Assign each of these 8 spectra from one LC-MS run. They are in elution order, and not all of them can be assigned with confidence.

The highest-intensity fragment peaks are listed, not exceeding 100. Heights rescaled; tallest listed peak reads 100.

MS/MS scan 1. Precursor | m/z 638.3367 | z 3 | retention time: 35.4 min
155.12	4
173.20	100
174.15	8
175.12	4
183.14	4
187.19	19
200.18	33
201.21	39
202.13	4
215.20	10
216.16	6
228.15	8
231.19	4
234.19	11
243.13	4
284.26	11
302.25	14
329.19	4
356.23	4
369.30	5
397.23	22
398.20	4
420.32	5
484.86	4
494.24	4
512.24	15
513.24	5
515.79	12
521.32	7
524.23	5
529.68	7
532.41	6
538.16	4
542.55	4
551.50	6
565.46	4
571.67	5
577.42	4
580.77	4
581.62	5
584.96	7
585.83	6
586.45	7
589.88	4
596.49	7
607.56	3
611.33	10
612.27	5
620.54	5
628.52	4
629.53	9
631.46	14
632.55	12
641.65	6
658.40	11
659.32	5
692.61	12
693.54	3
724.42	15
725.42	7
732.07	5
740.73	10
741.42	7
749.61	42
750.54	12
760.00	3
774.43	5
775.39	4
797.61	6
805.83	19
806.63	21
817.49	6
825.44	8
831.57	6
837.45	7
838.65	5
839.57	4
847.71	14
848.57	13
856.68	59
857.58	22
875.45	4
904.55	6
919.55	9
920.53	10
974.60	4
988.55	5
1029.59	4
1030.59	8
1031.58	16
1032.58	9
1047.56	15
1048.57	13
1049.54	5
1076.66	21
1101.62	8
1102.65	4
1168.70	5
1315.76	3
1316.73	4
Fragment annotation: none made
Peptide call: no confident match

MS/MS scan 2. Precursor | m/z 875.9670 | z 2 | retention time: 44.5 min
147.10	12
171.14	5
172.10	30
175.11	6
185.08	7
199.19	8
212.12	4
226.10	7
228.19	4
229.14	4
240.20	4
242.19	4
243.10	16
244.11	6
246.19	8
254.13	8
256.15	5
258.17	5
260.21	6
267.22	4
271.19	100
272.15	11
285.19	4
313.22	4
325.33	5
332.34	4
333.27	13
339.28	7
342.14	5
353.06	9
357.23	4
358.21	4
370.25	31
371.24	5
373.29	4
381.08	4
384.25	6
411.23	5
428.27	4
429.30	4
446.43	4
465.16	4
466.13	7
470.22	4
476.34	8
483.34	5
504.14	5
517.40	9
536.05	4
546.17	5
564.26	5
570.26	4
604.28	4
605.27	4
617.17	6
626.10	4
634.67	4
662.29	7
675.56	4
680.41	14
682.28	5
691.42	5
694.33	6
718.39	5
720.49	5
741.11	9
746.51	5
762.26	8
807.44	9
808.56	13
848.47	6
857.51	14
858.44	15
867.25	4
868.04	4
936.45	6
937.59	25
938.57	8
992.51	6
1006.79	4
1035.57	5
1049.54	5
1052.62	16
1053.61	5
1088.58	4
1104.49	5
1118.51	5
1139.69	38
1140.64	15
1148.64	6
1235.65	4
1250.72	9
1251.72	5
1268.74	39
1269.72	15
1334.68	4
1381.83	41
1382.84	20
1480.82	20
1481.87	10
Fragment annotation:
- y1 +K, 147.10
- y2 +V, 246.19
- y3 +S, 333.27
- y4 +I, 446.43
- y5 +A, 517.40
- y6 +Y, 680.41
- y7 +K, 808.56
- y8 +E, 937.59
- y9 +N(deam), 1052.62
- y10 +S, 1139.69
- y11 +E, 1268.74
- y12 +L, 1381.83
- y12^2, 691.42
- y13 +V, 1480.82
- y13^2, 741.11
- b2 +NG, 172.10
- b3 +V, 271.19
- b4 +V, 370.25
- b5 +L, 483.34
- y2-H2O, 228.19
- y4-H2O, 428.27
- y4-NH3, 429.30
- y9-NH3, 1035.57
- y11-H2O, 1250.72
- b3-NH3, 254.13
- a3, 243.10
- b4 M+1, 371.24
- y8 M+1, 938.57
- y10 M+1, 1140.64
- y11 M+1, 1269.72
- y12 M+1, 1382.84
- y13 M+1, 1481.87
Peptide call: NGVVLESN(deam)EKYAISVK (prob. 0.95)

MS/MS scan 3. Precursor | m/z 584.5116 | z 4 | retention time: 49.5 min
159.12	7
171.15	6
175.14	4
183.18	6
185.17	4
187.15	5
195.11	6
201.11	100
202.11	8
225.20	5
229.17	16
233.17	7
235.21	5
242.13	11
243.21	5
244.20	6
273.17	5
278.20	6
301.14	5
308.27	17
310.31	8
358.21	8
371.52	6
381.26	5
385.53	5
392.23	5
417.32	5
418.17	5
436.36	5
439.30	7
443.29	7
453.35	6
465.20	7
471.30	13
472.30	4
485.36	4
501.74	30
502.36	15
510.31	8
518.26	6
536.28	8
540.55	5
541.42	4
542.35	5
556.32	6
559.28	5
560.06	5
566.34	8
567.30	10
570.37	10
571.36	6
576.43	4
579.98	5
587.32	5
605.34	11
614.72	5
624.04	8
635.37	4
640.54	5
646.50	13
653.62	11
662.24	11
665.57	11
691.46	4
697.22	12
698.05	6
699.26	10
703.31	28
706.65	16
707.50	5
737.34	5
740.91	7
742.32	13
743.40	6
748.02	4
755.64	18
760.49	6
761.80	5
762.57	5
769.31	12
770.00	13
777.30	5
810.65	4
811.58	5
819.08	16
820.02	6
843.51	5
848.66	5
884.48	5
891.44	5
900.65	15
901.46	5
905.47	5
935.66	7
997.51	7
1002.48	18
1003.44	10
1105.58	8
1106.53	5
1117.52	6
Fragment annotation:
- y2 +MK, 278.20
- y5 +SHC, 605.34
- y6 +H, 742.32
- y7 +Y, 905.47
- y8 +P, 1002.48
- y8^2, 501.74
- y9 +D, 1117.52
- y10^2 +E, 624.04
- y13^2 +GSF, 769.31
- y14^2 +V, 819.08
- y17^2 +GHY, 997.51
- y17^3, 665.57
- y18^3 +L, 703.31
- b2 +DI, 229.17
- b5 +LGH, 536.28
- b6 +Y, 699.26
- y5-H2O, 587.32
- a2, 201.11
- y16^3 or b17-H2O^3, 646.50
- y11^2 or y18-H2O^3, 697.22
- y15^2 or b16-H2O^2, 900.65
- y6 M+1, 743.40
- y8 M+1, 1003.44
Peptide call: DILGHYVGSFEDPYHSHCMK (prob. 0.99)

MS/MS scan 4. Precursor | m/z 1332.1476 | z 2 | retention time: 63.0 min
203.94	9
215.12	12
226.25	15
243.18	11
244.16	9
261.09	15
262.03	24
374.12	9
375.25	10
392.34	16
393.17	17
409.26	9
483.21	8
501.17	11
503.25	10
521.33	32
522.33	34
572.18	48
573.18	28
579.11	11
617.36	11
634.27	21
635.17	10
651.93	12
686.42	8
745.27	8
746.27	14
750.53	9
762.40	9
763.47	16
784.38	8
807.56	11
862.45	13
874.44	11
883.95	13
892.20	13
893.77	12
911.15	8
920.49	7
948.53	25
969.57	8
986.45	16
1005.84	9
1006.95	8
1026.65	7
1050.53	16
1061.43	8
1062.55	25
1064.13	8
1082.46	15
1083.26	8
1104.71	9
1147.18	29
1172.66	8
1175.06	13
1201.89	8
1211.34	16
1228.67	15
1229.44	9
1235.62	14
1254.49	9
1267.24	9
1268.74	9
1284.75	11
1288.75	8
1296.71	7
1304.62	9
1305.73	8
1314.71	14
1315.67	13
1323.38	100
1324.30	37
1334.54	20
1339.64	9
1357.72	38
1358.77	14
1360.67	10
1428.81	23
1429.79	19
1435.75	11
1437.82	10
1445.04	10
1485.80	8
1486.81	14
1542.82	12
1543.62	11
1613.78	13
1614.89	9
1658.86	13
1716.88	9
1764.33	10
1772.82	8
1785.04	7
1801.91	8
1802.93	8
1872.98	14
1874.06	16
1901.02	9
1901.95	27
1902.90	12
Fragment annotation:
- y2 +NK, 261.09
- y3 +M, 392.34
- y4 +E, 521.33
- y5 +I, 634.27
- y6 +Q(deam), 763.47
- y7 +V, 862.45
- y9 +TS, 1050.53
- y12 +GGA, 1235.62
- y14 +EA, 1435.75
- y22^2, 1211.34
- b2 +EL, 243.18
- b4 +EE, 501.17
- b8, 986.45
- b10 +LE, 1228.67
- b11 +E, 1357.72
- b12 +A, 1428.81
- b13 +G, 1485.80
- b14 +G, 1542.82
- b15 +A, 1613.78
- b15^2, 807.56
- b17 +TS, 1801.91
- b18 +V, 1901.02
- y3-NH3, 375.25
- y4-H2O, 503.25
- y5-NH3, 617.36
- y13-H2O, 1288.75
- b4-H2O, 483.21
- b8-NH3, 969.57
- b11-H2O, 1339.64
- b17-NH3, 1785.04
- a2, 215.12
- a18, 1872.98
- parent-H2O^2, 1323.38
- y5 M+1, 635.17
- b11 M+1, 1358.77
- b12 M+1, 1429.79
- b14 M+1, 1543.62
- b15 M+1, 1614.89
- b17 M+1, 1802.93
Peptide call: ELEEISERLEEAGGATSVQ(deam)IEMNK (prob. 0.75); ELEEISERLEEAGGATSVQIEMN(deam)K (prob. 0.10)
The site of the modification is ambiguous.

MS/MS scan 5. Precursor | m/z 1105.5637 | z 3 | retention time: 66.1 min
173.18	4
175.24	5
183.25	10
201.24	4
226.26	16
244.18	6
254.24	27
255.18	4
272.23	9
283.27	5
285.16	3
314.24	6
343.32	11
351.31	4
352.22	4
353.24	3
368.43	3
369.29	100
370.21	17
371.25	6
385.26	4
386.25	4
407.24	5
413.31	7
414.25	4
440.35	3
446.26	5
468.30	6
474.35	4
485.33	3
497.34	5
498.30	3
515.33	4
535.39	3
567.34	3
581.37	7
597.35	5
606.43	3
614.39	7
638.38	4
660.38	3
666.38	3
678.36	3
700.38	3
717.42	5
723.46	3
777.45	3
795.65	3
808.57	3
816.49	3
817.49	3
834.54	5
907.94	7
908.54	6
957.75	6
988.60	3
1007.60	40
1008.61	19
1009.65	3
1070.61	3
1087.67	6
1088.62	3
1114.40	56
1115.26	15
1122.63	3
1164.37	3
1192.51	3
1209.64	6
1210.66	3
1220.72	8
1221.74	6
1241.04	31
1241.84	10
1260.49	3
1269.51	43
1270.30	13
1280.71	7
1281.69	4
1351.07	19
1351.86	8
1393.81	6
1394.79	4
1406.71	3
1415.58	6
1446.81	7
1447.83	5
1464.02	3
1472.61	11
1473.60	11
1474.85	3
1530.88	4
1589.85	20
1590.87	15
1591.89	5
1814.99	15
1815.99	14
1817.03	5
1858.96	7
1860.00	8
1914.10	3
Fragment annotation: none made
Peptide call: not identified

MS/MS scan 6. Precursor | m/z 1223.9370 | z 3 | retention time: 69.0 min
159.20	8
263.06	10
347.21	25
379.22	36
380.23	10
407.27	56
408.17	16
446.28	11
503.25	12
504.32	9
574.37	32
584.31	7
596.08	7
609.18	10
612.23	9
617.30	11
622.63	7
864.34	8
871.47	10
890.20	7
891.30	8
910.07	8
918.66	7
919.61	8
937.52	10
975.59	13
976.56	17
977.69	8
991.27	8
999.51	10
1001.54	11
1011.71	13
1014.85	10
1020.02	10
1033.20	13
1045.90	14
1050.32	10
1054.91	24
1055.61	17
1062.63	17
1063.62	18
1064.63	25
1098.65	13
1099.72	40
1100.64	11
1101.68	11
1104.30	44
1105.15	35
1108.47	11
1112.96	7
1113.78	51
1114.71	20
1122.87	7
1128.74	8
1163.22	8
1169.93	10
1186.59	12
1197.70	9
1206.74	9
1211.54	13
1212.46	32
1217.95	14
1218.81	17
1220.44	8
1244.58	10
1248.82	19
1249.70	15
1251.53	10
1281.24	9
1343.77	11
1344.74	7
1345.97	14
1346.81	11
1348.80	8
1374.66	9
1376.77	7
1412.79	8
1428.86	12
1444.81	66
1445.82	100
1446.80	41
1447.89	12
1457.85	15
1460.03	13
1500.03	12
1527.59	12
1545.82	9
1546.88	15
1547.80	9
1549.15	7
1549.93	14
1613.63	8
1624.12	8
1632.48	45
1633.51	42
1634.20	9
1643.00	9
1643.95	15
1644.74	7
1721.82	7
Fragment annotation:
- y3 +SLK, 347.21
- y4 +V, 446.28
- y5 +G, 503.25
- y6 +A, 574.37
- y9 +MN(deam)V, 919.61
- y10 +G, 976.56
- y11 +S, 1063.62
- y12 +W, 1249.70
- y13 +V, 1348.80
- y14 +P, 1445.82
- y20^2, 1014.85
- y25^3, 871.47
- y29^2, 1527.59
- y31^2 +PL, 1632.48
- y34^3 +GVH, 1186.59
- b4, 407.27
- b6 +PL, 617.30
- b9 +SC(cam)H, 1001.54
- b11 +GW, 1244.58
- b12 +V, 1343.77
- b15 +LGE, 1643.00
- b19^2, 1020.02
- b21^2 +SV, 1112.96
- b29^2, 1549.15
- b29^3, 1033.20
- b17-H2O^2, 910.07
- b21-H2O^2, 1104.30
- parent-H2O^3, 1217.95
- imm. W, 159.20
- b4 M+1, 408.17
- y10 M+1, 977.69
- b12 M+1, 1344.74
- y14 M+1, 1446.80
Peptide call: LGVHPLSC(cam)HGWVLGEHGDSSVPVWSGMN(deam)VAGVSLK (prob. 0.30)

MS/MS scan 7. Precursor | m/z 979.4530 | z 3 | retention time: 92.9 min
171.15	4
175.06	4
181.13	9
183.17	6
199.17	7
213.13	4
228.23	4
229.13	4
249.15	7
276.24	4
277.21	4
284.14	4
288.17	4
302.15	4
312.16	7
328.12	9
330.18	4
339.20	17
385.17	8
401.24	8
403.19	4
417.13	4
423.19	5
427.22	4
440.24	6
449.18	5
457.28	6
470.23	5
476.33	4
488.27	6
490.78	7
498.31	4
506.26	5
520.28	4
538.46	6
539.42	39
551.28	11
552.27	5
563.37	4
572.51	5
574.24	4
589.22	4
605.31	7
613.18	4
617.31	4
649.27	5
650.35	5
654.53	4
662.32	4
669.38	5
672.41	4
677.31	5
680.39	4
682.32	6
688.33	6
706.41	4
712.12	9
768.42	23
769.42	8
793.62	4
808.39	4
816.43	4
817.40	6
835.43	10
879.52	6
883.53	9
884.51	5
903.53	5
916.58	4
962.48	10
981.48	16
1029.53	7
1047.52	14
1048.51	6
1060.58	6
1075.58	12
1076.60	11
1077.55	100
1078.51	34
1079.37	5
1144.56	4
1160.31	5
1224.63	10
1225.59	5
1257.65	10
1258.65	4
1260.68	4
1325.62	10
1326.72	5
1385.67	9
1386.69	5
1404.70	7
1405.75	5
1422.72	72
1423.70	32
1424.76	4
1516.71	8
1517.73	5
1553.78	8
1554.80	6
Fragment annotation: none made
Peptide call: none found

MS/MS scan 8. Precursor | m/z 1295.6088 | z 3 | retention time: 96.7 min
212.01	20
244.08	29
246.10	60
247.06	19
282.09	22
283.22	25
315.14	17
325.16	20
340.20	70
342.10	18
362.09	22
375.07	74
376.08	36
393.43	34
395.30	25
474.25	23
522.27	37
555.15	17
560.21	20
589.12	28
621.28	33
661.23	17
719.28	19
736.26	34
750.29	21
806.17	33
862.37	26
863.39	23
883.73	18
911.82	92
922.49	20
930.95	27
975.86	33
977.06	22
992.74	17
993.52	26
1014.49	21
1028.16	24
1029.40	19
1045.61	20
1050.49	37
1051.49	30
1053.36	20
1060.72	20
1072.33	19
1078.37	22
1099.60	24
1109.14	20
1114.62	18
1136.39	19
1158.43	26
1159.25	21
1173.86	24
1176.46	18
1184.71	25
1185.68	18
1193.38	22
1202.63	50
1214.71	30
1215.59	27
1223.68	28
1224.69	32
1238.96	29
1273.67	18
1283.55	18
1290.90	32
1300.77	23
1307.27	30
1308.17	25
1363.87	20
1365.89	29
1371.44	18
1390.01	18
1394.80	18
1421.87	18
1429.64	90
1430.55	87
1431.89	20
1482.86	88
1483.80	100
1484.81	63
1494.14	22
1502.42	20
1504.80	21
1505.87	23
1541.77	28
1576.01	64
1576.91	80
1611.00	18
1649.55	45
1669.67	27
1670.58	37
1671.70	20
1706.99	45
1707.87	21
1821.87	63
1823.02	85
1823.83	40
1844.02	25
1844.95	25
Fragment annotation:
- y4, 522.27
- y5 +V, 621.28
- y12, 1482.86
- y13^2 +K, 806.17
- y15 +PN, 1821.87
- y22^2, 1307.27
- y24^2 +PF, 1429.64
- y25^2 +E, 1494.14
- y26^3 +Y, 1050.49
- b3 +MNE, 375.07
- b4 +V, 474.25
- b5 +D, 589.12
- b6 +F, 736.26
- b13, 1669.67
- b16^2 +PIA, 975.86
- b26^2, 1576.01
- b6-NH3, 719.28
- b2 or y2, 246.10
- y19-H2O^2 or y27^3, 1099.60
- y12 M+1, 1483.80
- y15 M+1, 1823.02
Peptide call: MNEVDFYEPFMDEPIAIPNKPYTEEELVEFVK with a sodium ion in place of a proton (+21.982 Da) (unlocalised) (prob. 0.90)

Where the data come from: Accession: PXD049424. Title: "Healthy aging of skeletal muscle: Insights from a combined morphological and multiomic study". Taxonomy: Homo sapiens. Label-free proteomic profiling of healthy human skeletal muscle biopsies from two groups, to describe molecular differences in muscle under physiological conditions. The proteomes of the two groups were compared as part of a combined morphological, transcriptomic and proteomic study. Experimental condition: material: skeletal muscle biopsy; clinical group: healthy (no neuromuscular disorder); extract: whole tissue protein lysate, tryptic digest. Proteolysis: trypsin. Run on Orbitrap Fusion Lumos, fragmented with HCD. The fragment scans are low resolution (about ±0.5 m/z).